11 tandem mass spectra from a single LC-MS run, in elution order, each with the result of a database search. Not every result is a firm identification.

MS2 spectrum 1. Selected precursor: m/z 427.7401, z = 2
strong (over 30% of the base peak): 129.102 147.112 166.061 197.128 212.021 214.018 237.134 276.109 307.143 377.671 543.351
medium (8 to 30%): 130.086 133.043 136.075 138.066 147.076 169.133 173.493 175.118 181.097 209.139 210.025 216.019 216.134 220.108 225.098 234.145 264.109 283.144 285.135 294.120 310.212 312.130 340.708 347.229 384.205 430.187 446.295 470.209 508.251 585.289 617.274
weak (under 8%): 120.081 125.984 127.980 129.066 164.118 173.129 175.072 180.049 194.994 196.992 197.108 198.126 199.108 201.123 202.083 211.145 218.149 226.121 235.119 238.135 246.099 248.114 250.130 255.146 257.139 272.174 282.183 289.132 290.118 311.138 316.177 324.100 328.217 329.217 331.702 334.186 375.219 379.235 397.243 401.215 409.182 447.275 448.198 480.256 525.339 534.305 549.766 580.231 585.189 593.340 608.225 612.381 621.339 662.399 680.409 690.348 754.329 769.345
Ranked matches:
#1 SSHPVLSK, 0.99
Mass error: -0.1 ppm
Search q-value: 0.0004
Organism: Mus musculus
Observed mass: 853.466 Da
Cleavage: one end was not made by the enzyme
Residues whose order the peaks leave open: none
Identified fragments:
m/z 147.112: y1
m/z 234.145: y2
m/z 347.229: y3
m/z 446.295: y4
m/z 543.351: y5
m/z 272.174: y5++
m/z 680.409: y6
m/z 340.708: y6++
m/z 175.072: b2
m/z 312.130: b3
m/z 409.182: b4
m/z 508.251: b5
m/z 621.339: b6
m/z 129.102: y1-H2O
m/z 130.086: y1-NH3
m/z 216.134: y2-H2O
m/z 329.217: y3-H2O
m/z 525.339: y5-H2O
m/z 662.399: y6-H2O
m/z 331.702: y6-H2O++
m/z 375.219: y7-H2O++
m/z 294.120: b3-H2O
m/z 690.348: b7-H2O
m/z 147.076: a2
m/z 480.256: a5
m/z 593.340: a6
m/z 310.212: internal-PVL
m/z 334.186: internal-HPV
m/z 397.243: internal-PVLS

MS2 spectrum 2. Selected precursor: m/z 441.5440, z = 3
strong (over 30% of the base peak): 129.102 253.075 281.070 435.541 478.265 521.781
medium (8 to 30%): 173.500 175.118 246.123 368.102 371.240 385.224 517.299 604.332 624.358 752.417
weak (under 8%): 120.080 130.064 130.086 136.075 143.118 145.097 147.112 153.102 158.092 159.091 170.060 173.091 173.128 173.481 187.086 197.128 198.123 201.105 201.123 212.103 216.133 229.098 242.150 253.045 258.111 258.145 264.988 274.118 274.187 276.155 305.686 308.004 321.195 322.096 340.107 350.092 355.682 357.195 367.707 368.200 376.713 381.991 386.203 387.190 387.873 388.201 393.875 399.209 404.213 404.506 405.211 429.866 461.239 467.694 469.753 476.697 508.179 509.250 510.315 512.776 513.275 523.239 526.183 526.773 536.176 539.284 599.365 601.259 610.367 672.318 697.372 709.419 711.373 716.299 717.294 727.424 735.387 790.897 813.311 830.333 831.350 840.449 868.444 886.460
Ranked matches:
#1 C[Pyro-carbamidomethyl]HSWQNRPVR, 0.75
Observed mass: 1321.610 Da
Identified fragments:
m/z 175.118: y1
m/z 274.187: y2
m/z 371.240: y3
m/z 321.195: y5++
m/z 385.224: y6++
m/z 478.265: y7++
m/z 521.781: y8++
m/z 393.875: y9+++
m/z 281.070: b2
m/z 368.102: b3
m/z 476.697: b7++
m/z 158.092: y1-NH3
m/z 510.315: y4-NH3
m/z 624.358: y5-NH3
m/z 752.417: y6-NH3
m/z 376.713: y6-NH3++
m/z 469.753: y7-NH3++
m/z 512.776: y8-H2O++
m/z 350.092: b3-H2O
m/z 536.176: b4-H2O
m/z 467.694: b7-H2O++
m/z 253.075: a2
m/z 340.107: a3
m/z 435.541: precursor-H2O+++
m/z 197.128: internal-PV
m/z 246.123: internal-SW-CO
m/z 274.118: internal-SW
m/z 399.209: internal-QNR
m/z 159.091: W immonium
m/z 513.275: y8-H2O++ isotope

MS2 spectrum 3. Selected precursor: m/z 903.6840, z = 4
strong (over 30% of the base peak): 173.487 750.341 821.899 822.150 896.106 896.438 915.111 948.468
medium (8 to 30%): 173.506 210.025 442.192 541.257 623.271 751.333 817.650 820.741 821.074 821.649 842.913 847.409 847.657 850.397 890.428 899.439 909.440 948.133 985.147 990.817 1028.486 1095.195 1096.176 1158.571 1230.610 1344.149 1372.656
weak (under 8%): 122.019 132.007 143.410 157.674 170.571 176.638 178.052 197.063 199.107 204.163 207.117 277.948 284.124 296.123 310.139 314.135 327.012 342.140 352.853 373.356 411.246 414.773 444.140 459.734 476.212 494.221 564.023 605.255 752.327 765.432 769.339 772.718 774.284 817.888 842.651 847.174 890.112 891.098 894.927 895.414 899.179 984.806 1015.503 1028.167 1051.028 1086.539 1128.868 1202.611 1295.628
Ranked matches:
#1 EPTPSEQVGPEGSGSAAGESRPILTEEERQEQTK via the M+1 peak, 0.90
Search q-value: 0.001
Organism: Mus musculus
Observed mass: 3610.707 Da (M+1 peak)
Residues whose order the peaks leave open: E1-P2, P4-E6, P10-E11, G12-S13, G14-S15, G18-E27, E28-K34
Identified fragments:
m/z 459.734: y7++
m/z 1015.503: y17++
m/z 1051.028: y18++
m/z 1086.539: y19++
m/z 1158.571: y21++
m/z 772.718: y21+++
m/z 1230.610: y23++
m/z 820.741: y23+++
m/z 896.106: y25+++
m/z 915.111: y26+++
m/z 948.133: y27+++
m/z 990.817: y28+++
m/z 1095.195: y31+++
m/z 821.649: y31++++
m/z 1128.868: y32+++
m/z 769.339: b7
m/z 1372.656: y11-H2O
m/z 310.139: b3-H2O
m/z 494.221: b5-H2O
m/z 623.271: b6-H2O
m/z 751.333: b7-H2O
m/z 850.397: b8-H2O
m/z 199.107: a2
m/z 899.179: precursor-NH3++++
m/z 284.124: internal-GPE
m/z 296.123: internal-PSE-H2O
m/z 314.135: internal-PSE
m/z 442.192: internal-PSEQ
m/z 541.257: internal-PSEQV
m/z 821.074: y23+++ isotope
m/z 821.899: y31++++ isotope
m/z 822.150: y31++++ 2nd isotope
m/z 896.438: y25+++ isotope
m/z 948.468: y27+++ isotope

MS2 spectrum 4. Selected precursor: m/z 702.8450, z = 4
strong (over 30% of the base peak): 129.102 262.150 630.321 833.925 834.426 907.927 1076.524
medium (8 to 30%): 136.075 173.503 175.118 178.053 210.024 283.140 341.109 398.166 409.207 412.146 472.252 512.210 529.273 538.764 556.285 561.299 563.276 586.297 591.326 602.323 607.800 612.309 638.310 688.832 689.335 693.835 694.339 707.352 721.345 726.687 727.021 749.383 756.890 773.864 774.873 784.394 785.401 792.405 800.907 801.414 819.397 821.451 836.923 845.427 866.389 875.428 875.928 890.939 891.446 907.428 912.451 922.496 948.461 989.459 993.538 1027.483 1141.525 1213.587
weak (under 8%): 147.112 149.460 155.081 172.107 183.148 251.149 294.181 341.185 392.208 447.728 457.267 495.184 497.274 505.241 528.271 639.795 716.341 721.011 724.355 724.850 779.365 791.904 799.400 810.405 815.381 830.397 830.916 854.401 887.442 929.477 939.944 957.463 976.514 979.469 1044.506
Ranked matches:
#1 DRTVGTPGQDNPGVSLHPLSTDSVDSR via the M+1 peak, 0.99
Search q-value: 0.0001
Organism: Mus musculus
Observed mass: 2807.351 Da (M+1 peak)
Residues whose order the peaks leave open: D1-V4, S15-L16, S20-D22, S23-D25
Identified fragments:
m/z 175.118: y1
m/z 262.150: y2
m/z 563.276: y5
m/z 866.389: y8
m/z 979.469: y9
m/z 1076.524: y10
m/z 538.764: y10++
m/z 1213.587: y11
m/z 707.352: y13++
m/z 756.890: y14++
m/z 785.401: y15++
m/z 833.925: y16++
m/z 556.285: y16+++
m/z 890.939: y17++
m/z 948.461: y18++
m/z 694.339: y20+++
m/z 726.687: y21+++
m/z 472.252: b4
m/z 529.273: b5
m/z 630.321: b6
m/z 784.394: b8
m/z 912.451: b9
m/z 1027.483: b10
m/z 1141.525: b11
m/z 939.944: y18-NH3++
m/z 612.309: b6-H2O
m/z 447.728: b9-H2O++
m/z 505.241: b10-H2O++
m/z 639.795: b13-NH3++
m/z 688.832: b14-H2O++
m/z 602.323: a6
m/z 155.081: internal-PG
m/z 251.149: internal-LH
m/z 283.140: internal-PGQ
m/z 341.185: internal-PGVS
m/z 398.166: internal-PGQD
m/z 512.210: internal-PGQDN
m/z 591.326: internal-PGVSLH
m/z 689.335: b14-H2O++ isotope
m/z 727.021: y21+++ isotope
m/z 834.426: y16++ isotope
m/z 891.446: y17++ isotope

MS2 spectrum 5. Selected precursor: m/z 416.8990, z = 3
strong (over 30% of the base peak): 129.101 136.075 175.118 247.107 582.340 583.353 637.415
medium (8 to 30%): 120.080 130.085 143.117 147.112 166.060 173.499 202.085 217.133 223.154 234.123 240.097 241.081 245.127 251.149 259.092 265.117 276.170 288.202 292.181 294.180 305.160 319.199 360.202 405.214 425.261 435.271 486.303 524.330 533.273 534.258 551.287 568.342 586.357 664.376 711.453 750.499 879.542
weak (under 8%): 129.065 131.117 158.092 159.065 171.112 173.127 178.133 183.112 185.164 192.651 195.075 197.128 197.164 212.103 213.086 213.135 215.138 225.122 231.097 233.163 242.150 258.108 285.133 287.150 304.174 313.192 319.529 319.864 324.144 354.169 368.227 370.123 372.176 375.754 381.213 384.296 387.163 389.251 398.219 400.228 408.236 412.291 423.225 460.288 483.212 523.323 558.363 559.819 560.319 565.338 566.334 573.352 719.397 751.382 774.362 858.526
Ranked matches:
#1 EYPFKPPTLR via the M+1 peak, 0.99
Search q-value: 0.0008
Organism: Mus musculus
Observed mass: 1247.675 Da (M+1 peak)
Residues whose order the peaks leave open: Y2-P3
Identified fragments:
m/z 175.118: y1
m/z 288.202: y2
m/z 389.251: y3
m/z 486.303: y4
m/z 583.353: y5
m/z 292.181: y5++
m/z 711.453: y6
m/z 858.526: y7
m/z 559.819: y9++
m/z 158.092: y1-NH3
m/z 565.338: y5-H2O
m/z 566.334: y5-NH3
m/z 265.117: a2
m/z 120.080: F immonium
m/z 136.075: Y immonium
m/z 560.319: y9++ isotope

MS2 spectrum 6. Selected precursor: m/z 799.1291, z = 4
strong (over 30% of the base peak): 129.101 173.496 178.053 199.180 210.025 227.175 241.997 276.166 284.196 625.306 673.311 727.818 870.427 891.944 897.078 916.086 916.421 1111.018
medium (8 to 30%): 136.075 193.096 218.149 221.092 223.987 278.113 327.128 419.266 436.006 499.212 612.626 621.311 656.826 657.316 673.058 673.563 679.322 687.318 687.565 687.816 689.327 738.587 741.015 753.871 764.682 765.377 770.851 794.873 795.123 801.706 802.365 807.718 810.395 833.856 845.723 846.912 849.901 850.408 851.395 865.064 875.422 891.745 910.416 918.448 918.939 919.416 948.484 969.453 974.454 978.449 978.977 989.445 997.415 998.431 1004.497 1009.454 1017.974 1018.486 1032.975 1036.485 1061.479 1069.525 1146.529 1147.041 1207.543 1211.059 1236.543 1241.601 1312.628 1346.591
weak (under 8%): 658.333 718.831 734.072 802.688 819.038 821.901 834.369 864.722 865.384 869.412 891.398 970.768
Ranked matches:
#1 LLGYGPGDQAGEAQHGFLLRDPC[Carbamidomethyl]DHPDTR via the M+1 peak, 0.99
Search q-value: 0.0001
Organism: Mus musculus
Observed mass: 3192.487 Da (M+1 peak)
Residues whose order the peaks leave open: D8-Q9, G11-E12, A13-Q14, H15-F17, L18-D21, P22-D24, H25-D27, T28-R29
Identified fragments:
m/z 276.166: y2
m/z 625.306: y5
m/z 997.415: y8
m/z 499.212: y8++
m/z 918.448: y15++
m/z 612.626: y15+++
m/z 1017.974: y17++
m/z 1111.018: y19++
m/z 741.015: y19+++
m/z 1146.529: y20++
m/z 764.682: y20+++
m/z 845.723: y22+++
m/z 864.722: y23+++
m/z 897.078: y24+++
m/z 916.086: y25+++
m/z 989.445: y27+++
m/z 227.175: b2
m/z 284.196: b3
m/z 849.901: b17++
m/z 1009.454: y17-NH3++
m/z 199.180: a2
m/z 278.113: internal-GYG
m/z 327.128: internal-GPGD
m/z 136.075: Y immonium
m/z 850.408: b17++ isotope
m/z 865.064: y23+++ isotope
m/z 916.421: y25+++ isotope
m/z 1147.041: y20++ isotope

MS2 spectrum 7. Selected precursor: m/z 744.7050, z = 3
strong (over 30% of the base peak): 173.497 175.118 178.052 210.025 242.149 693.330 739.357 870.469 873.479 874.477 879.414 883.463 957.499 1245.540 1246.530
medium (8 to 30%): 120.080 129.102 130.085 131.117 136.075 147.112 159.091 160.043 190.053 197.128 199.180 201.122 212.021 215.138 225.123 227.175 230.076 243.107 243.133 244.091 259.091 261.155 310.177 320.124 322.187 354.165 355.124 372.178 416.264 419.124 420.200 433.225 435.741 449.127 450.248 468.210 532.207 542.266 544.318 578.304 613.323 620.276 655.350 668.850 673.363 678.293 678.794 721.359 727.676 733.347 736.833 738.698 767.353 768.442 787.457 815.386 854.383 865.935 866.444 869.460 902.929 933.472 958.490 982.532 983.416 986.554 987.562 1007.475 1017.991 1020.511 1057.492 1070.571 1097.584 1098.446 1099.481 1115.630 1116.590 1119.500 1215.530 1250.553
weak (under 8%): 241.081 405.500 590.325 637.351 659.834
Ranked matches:
#1 QRQELLDVNQQWDQQFR via the M+1 peak, 0.98
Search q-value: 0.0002
Organism: Mus musculus
Observed mass: 2231.093 Da (M+1 peak)
Residues whose order the peaks leave open: Q1-E4, N9-Q10
Identified fragments:
m/z 175.118: y1
m/z 322.187: y2
m/z 450.248: y3
m/z 578.304: y4
m/z 693.330: y5
m/z 879.414: y6
m/z 1007.475: y7
m/z 542.266: b4
m/z 655.350: b5
m/z 768.442: b6
m/z 883.463: b7
m/z 982.532: b8
m/z 433.225: y3-NH3
m/z 637.351: b5-H2O
m/z 866.444: b7-NH3
m/z 738.698: precursor-NH3+++
m/z 120.080: F immonium
m/z 159.091: W immonium

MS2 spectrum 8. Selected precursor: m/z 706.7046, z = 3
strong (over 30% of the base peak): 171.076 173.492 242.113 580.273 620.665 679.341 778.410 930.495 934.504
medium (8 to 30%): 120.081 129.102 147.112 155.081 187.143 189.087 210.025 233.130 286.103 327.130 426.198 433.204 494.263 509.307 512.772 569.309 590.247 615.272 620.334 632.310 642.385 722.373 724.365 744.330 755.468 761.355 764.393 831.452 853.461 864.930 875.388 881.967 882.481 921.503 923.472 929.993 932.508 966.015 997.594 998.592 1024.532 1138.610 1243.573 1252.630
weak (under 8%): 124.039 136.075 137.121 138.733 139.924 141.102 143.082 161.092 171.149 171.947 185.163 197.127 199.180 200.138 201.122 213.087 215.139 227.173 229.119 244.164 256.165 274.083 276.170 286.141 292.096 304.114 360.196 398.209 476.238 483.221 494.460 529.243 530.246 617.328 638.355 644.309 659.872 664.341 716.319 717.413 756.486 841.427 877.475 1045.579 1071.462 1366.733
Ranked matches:
#1 STAPGPLELDLTGDLESFKK, 0.90
Mass error: +1.3 ppm
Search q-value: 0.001
Organism: Mus musculus
Observed mass: 2117.092 Da
Cleavage: one end was not made by the enzyme
Residues whose order the peaks leave open: S1-T2, P4-D10, D14-L15, S17-K19
Identified fragments:
m/z 147.112: y1
m/z 509.307: y4
m/z 638.355: y5
m/z 923.472: y8
m/z 1024.532: y9
m/z 512.772: y9++
m/z 569.309: y10++
m/z 929.993: y17++
m/z 189.087: b2
m/z 1252.630: b13
m/z 129.102: y1-H2O
m/z 620.334: y5-H2O
m/z 171.076: b2-H2O
m/z 242.113: b3-H2O
m/z 161.092: a2
m/z 120.081: F immonium

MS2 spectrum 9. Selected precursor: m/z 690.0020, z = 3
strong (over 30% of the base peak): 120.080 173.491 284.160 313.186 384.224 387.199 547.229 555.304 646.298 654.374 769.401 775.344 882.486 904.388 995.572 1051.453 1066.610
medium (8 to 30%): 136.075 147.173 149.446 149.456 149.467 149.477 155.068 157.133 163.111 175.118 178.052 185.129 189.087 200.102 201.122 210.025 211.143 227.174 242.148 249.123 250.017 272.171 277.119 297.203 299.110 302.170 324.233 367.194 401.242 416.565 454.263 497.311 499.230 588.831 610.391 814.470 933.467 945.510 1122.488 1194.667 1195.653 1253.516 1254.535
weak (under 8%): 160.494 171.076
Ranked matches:
#1 STLVAGSVVMAFEEVC[Carbamidomethyl]PDR via the M+1 peak, 0.99
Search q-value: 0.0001
Organism: Mus musculus
Observed mass: 2066.984 Da (M+1 peak)
Residues whose order the peaks leave open: S1-T2, A5-V9, P17-D18
Identified fragments:
m/z 175.118: y1
m/z 387.199: y3
m/z 547.229: y4
m/z 646.298: y5
m/z 775.344: y6
m/z 904.388: y7
m/z 1051.453: y8
m/z 1122.488: y9
m/z 1253.516: y10
m/z 189.087: b2
m/z 302.170: b3
m/z 401.242: b4
m/z 814.470: b9
m/z 945.510: b10
m/z 171.076: b2-H2O
m/z 284.160: b3-H2O
m/z 454.263: b5-H2O
m/z 120.080: F immonium

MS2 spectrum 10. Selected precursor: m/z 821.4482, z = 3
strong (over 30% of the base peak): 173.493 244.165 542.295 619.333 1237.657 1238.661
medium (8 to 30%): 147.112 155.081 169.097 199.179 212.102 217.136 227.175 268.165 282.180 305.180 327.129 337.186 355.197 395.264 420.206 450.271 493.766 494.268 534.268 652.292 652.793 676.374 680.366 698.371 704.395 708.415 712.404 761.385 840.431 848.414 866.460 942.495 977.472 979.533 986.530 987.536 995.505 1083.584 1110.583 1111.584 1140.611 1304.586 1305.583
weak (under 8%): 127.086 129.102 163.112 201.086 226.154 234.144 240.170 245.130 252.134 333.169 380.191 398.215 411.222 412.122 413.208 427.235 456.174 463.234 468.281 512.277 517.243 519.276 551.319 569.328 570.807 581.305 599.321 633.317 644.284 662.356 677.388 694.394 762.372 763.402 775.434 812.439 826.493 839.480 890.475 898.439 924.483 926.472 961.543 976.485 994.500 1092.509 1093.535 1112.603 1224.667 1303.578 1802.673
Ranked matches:
#1 MLPGLSITEPALPGPPNAPYSLPK via the M+2 peak, 0.99
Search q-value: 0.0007
Organism: Mus musculus
Observed mass: 2461.323 Da (M+2 peak)
Residues whose order the peaks leave open: M1-L2, P3-S6, T8-E9, P10-A11, P16-N17, P19-L22
Identified fragments:
m/z 147.112: y1
m/z 244.165: y2
m/z 704.395: y6
m/z 775.434: y7
m/z 986.530: y9
m/z 493.766: y9++
m/z 1083.584: y10
m/z 542.295: y10++
m/z 1140.611: y11
m/z 570.807: y11++
m/z 1237.657: y12
m/z 619.333: y12++
m/z 245.130: b2
m/z 599.321: b6
m/z 712.404: b7
m/z 942.495: b9
m/z 1110.583: b11
m/z 129.102: y1-H2O
m/z 226.154: y2-H2O
m/z 866.460: y17-NH3++
m/z 581.305: b6-H2O
m/z 694.394: b7-H2O
m/z 924.483: b9-H2O
m/z 217.136: a2
m/z 252.134: internal-PGP
m/z 268.165: internal-LPG
m/z 282.180: internal-PAL
m/z 355.197: internal-PGLS
m/z 380.191: internal-PPNA
m/z 411.222: internal-EPAL
m/z 468.281: internal-PGLSI
m/z 534.268: internal-PGPPNA
m/z 569.328: internal-PGLSIT
m/z 494.268: y9++ isotope
m/z 987.536: y9 isotope
m/z 1111.584: b11 isotope
m/z 1238.661: y12 isotope

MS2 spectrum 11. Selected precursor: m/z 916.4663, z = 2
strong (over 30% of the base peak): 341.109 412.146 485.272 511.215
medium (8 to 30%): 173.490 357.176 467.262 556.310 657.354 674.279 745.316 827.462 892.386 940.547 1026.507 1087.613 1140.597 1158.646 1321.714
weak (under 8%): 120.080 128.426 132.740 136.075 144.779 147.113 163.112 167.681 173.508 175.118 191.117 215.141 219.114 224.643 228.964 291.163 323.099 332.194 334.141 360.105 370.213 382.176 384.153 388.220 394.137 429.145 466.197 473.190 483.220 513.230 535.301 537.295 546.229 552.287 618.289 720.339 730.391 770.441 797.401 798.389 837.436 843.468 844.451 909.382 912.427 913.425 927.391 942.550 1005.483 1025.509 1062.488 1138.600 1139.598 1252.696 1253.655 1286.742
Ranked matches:
#1 EN[Ammonia-loss]NAVYAFLGLTAPPGSK, 0.35
#2 ENN[Ammonia-loss]AVYAFLGLTAPPGSK, 0.35
Same sequence; the site is what is uncertain.
Observed mass: 1830.918 Da
Identified fragments, assuming the first:
m/z 147.113: y1
m/z 291.163: y3
m/z 388.220: y4
m/z 485.272: y5
m/z 556.310: y6
m/z 657.354: y7
m/z 770.441: y8
m/z 827.462: y9
m/z 940.547: y10
m/z 1087.613: y11
m/z 1158.646: y12
m/z 1321.714: y13
m/z 341.109: b3
m/z 412.146: b4
m/z 511.215: b5
m/z 674.279: b6
m/z 745.316: b7
m/z 892.386: b8
m/z 1062.488: b10
m/z 467.262: y5-H2O
m/z 535.301: y11-H2O++
m/z 323.099: b3-H2O
m/z 394.137: b4-H2O
m/z 384.153: a4
m/z 483.220: a5
m/z 191.117: internal-AF-CO
m/z 215.141: internal-LT
m/z 219.114: internal-AF
m/z 332.194: internal-AFL
m/z 382.176: internal-YAF
m/z 120.080: F immonium
m/z 136.075: Y immonium

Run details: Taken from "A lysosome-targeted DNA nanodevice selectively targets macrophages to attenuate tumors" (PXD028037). The material is from Mus musculus. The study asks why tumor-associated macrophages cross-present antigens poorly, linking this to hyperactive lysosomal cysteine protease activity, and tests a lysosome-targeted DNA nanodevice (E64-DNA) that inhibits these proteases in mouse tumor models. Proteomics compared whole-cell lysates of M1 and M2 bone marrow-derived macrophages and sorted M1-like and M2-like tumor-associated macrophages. Cells lysed in 4% sodium deoxycholate, reduced with DTT, alkylated with iodoacetamide, trypsin digested overnight, SDC removed by TFA precipitation, desalted on Oasis HLB µElution plate; LC-MS/MS on Orbitrap Fusion Lumos. Digestion: trypsin. Mass spectrometer Orbitrap Fusion Lumos, fragmentation HCD.